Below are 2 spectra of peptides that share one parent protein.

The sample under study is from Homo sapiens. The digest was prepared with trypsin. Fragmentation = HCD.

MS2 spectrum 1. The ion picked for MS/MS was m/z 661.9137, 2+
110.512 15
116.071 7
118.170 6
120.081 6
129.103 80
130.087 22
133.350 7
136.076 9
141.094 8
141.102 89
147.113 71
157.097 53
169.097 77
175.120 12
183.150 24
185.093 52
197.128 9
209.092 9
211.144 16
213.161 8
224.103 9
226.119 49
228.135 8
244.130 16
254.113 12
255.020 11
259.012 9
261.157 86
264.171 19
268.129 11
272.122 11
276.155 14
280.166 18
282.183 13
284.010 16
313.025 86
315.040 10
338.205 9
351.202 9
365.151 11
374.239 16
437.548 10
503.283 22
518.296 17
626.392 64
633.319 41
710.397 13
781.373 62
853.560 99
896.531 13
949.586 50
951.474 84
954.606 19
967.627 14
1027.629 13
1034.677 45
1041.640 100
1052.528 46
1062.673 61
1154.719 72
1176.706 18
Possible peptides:
- APLSTPRLLINK, probability 99%
Peak identities:
129.103: y1-H2O
130.087: y1-NH3
141.102: a2
147.113: y1
169.097: b2
183.150: PL-CO internal
211.144: PL internal
228.135: IN internal
244.130: y2-NH3
261.157: y2
264.171: b3-H2O
282.183: b3
351.202: b4-H2O
374.239: y3
626.392: y11^2
853.560: y7
949.586: b9
954.606: y8
1034.677: a10
1041.640: y9
1062.673: b10
1154.719: y10
1176.706: b11

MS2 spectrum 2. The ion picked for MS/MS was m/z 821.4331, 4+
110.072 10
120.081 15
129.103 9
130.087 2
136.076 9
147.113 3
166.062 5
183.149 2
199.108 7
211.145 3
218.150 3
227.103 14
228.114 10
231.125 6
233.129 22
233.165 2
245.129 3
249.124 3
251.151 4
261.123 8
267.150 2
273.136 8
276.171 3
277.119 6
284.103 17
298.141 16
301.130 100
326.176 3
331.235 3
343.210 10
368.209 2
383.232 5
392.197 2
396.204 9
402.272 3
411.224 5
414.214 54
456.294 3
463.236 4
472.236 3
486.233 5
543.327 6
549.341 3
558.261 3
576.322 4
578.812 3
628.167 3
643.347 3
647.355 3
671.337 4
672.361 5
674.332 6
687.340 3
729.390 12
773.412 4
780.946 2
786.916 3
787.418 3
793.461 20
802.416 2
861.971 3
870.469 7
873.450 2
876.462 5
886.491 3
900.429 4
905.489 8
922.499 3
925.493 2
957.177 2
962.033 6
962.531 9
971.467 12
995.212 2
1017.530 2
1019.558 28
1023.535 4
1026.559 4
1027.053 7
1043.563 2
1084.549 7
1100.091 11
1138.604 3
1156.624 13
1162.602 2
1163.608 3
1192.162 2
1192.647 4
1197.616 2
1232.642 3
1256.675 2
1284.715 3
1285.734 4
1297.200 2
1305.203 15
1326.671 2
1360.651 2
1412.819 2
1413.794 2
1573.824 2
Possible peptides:
- YHLPYPEAIFEISYFKKHPEPFFALAK, probability 99%
Peak identities:
110.072: immonium H
120.081: immonium F
129.103: y1-H2O
130.087: y1-NH3
136.076: immonium Y
147.113: y1
183.149: LP-CO internal
199.108: PE-CO internal
211.145: LP internal
218.150: y2
227.103: PE internal
233.129: PY-CO internal
245.129: PF internal
249.124: FE-CO internal
251.151: HL internal
261.123: PY internal
273.136: a2
276.171: FK internal
277.119: FE internal
298.141: PEA internal
301.130: b2
331.235: y3
392.197: PFF internal
396.204: b3-H2O
402.272: y4
411.224: PEAI internal
414.214: b3
463.236: PFFA internal
486.233: b8^2
549.341: y5
558.261: PYPEA internal
576.322: PFFAL internal
578.812: y10^2
647.355: PFFALA internal
671.337: PYPEAI internal
674.332: b5
687.340: PEAIFE internal
793.461: y7
861.971: y14^2
870.469: y22^3
900.429: b7
905.489: y15^2
922.499: y8
957.177: y24^3
962.033: y16^2
962.531: y16^2 13C
971.467: b8
1019.558: y9
1026.559: y17^2
1027.053: y17^2 13C
1084.549: b9
1100.091: y18^2
1138.604: y10-H2O
1156.624: y10
1192.162: y20^2
1256.675: y21^2
1284.715: y11
1305.203: y22^2
1360.651: b11
1412.819: y12

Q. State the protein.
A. NAD-dependent protein deacetylase sirtuin-2 (SIRT2, Q8IXJ6).

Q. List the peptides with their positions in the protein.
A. YHLPYPEAIFEISYFKKHPEPFFALAK (110-136), APLSTPRLLINK (276-287).

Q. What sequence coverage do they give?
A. Coverage = 39/389 residues = 10%.